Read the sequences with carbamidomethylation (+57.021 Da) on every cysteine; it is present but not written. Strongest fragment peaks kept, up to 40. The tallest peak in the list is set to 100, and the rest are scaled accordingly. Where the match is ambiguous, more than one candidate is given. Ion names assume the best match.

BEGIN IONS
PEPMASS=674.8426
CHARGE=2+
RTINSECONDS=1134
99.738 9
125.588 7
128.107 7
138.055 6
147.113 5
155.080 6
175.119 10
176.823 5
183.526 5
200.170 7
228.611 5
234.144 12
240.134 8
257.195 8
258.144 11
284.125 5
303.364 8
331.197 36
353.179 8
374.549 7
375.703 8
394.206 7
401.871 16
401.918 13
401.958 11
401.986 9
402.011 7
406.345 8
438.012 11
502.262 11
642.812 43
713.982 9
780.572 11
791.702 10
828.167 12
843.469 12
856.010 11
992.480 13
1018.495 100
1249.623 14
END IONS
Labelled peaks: 147.113 (y1), 234.144 (y2), 331.197 (y3), 992.480 (y10), 1249.623 (y13), 258.144 (b3), 1018.495 (b11), 240.134 (b3-H2O)
Leading candidate: VSAVNDAGPGKPSK with a sodium ion in place of a proton (+21.982 Da) (unlocalised)
P(correct): 0.40
Not ruled out: none found
Observed mass: 1347.671 Da

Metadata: The sample analysed here came from Schistosoma mansoni. The digest was prepared with trypsin. Instrument for these spectra: Q Exactive HF.